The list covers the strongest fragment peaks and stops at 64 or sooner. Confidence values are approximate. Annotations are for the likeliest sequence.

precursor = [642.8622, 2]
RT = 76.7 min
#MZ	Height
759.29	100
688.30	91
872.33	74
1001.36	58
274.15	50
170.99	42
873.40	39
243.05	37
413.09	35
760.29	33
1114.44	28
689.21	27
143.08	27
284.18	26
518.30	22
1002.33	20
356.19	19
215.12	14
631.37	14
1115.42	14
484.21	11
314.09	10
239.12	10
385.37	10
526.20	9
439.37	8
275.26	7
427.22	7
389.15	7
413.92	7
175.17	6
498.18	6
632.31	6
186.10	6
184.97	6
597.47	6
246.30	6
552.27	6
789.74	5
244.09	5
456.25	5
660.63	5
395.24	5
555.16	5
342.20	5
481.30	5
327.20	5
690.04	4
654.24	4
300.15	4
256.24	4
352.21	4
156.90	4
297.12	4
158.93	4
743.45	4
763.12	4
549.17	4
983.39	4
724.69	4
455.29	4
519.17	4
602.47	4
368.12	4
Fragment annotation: {"y1": 175.17, "y2": 274.15, "y3": 389.15, "y4": 518.30, "y5": 631.37, "y6": 688.30, "y7": 759.29, "y8": 872.33, "y9": 1001.36, "y10": 1114.44, "b2": 170.99, "b3": 284.18, "b4": 413.09, "b5": 526.20, "b7": 654.24, "y1-H2O": 156.90, "b4-H2O": 395.24, "a2": 143.08, "a5": 498.18, "b4 M+1": 413.92, "y4 M+1": 519.17, "y5 M+1": 632.31, "y6 M+1": 689.21, "y7 M+1": 760.29, "y8 M+1": 873.40, "y9 M+1": 1002.33, "y10 M+1": 1115.42}
Best match: AVLELAGIEDVR
Match confidence: 0.99
Mods: none
Bond coverage: 10 of 11
Source protein: Small ribosomal subunit protein uS5 (rpsE, D6GQ55)
Location: 115-126
Species: Filifactor alocis
Neutral mass: 1283.710 Da
Order not fixed by the main ion series: A1-V2

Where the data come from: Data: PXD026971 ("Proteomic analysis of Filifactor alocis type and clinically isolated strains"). Sample origin: Filifactor alocis. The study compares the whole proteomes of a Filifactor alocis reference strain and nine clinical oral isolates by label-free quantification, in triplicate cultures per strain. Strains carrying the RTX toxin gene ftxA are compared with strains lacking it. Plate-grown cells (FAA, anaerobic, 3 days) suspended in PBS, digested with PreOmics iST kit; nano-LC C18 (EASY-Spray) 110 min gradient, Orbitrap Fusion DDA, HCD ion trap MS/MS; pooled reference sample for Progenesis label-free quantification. Enzyme used for proteolysis: trypsin. Fragment spectra were generated by HCD and measured on Orbitrap Fusion. Fragment masses are of low resolution, good to about 0.5 m/z.